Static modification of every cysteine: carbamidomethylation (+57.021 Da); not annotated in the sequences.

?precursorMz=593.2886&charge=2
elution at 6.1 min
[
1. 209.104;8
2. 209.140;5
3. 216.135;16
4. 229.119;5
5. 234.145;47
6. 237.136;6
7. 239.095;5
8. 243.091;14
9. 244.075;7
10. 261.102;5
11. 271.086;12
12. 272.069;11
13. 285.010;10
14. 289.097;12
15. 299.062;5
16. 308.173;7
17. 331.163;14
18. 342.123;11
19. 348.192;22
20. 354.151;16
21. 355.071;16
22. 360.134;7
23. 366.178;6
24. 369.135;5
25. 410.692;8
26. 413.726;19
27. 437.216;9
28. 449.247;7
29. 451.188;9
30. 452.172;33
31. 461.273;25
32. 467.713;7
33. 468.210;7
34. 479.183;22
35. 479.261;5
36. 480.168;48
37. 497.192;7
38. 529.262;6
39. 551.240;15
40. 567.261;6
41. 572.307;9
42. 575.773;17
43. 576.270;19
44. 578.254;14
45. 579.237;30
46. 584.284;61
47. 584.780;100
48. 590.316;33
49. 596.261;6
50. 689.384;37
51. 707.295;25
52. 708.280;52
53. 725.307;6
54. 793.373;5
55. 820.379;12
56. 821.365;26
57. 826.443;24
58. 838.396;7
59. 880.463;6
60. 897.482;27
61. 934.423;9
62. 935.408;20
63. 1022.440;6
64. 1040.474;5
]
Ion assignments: [(234.145, "y2"), (348.192, "y3"), (461.273, "y4"), (590.316, "y5"), (689.384, "y6"), (826.443, "y7"), (413.726, "y7²⁺"), (897.482, "y8"), (449.247, "y8²⁺"), (529.262, "y9²⁺"), (289.097, "b2"), (360.134, "b3"), (497.192, "b4"), (596.261, "b5"), (725.307, "b6"), (838.396, "b7"), (216.135, "y2-H2O"), (331.163, "y3-NH3"), (572.307, "y5-H2O"), (880.463, "y8-NH3"), (271.086, "b2-H2O"), (272.069, "b2-NH3"), (342.123, "b3-H2O"), (479.183, "b4-H2O"), (480.168, "b4-NH3"), (578.254, "b5-H2O"), (579.237, "b5-NH3"), (707.295, "b6-H2O"), (708.280, "b6-NH3"), (354.151, "b6-H2O²⁺"), (820.379, "b7-H2O"), (821.365, "b7-NH3"), (410.692, "b7-H2O²⁺"), (934.423, "b8-H2O"), (935.408, "b8-NH3"), (467.713, "b8-H2O²⁺"), (468.210, "b8-NH3²⁺"), (1022.440, "b9-NH3"), (261.102, "a2"), (584.284, "precursor-H2O²⁺"), (584.780, "precursor-NH3²⁺"), (209.104, "int(AH)"), (209.140, "int(HV-CO)"), (229.119, "int(VE)"), (237.136, "int(HV)"), (308.173, "int(AHV)"), (366.178, "int(HVE)"), (369.135, "int(CAH)"), (437.216, "int(AHVE)"), (479.261, "int(HVEL)")]
Assignment: QCAHVELNSK
Confidence: 99%
Lower-ranked matches: n/a
Modified residues: only the fixed ones | Chemical formula: C48H80N16O17S | Theoretical neutral mass: 1184.5608 Da | Precursor mass error: +1.6 ppm | Share of listed intensity explained: 84% | Bonds covered: 8 of 9 | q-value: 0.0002 | Order not fixed by the main ion series: S9-K10

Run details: Sample: Galleria mellonella. Experimental condition: material: saliva; time: larva; medium: beeswax. Proteolysis: trypsin. The data come from Q Exactive HF.